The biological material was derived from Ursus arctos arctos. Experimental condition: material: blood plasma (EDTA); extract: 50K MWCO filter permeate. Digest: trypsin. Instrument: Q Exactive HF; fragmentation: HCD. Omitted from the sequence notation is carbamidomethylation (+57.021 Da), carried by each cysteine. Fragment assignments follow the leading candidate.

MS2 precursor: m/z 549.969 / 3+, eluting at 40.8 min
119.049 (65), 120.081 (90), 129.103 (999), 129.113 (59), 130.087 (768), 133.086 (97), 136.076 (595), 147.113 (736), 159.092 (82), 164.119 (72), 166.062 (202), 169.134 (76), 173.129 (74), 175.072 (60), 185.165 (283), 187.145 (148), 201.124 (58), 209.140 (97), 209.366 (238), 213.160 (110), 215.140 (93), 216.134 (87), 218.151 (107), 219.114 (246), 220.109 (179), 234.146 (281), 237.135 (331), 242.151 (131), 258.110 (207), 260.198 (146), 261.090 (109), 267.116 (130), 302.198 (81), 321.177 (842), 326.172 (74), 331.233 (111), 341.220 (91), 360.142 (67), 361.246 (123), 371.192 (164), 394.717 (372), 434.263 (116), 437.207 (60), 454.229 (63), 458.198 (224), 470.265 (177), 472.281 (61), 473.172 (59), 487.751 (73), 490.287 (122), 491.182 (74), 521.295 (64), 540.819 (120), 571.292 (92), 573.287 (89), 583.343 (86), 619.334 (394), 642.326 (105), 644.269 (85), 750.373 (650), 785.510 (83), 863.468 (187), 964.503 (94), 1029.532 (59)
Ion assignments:
147.11 y1
260.20 y2
361.25 y3
490.29 y4
619.33 y5
750.37 y6
863.47 y7
964.50 y8
213.16 b2
341.22 b3
470.27 b4
583.34 b5
129.10 y1-18
130.09 y1-17
472.28 y4-18
237.14 y4-17^2
185.17 a2
360.14 int(EET)
371.19 int(IQE)
491.18 int(MEET)
Top candidate: VIQELTTLMEETLK
Reliability: very high
Modified residues: none; Measured neutral mass: 1646.885 Da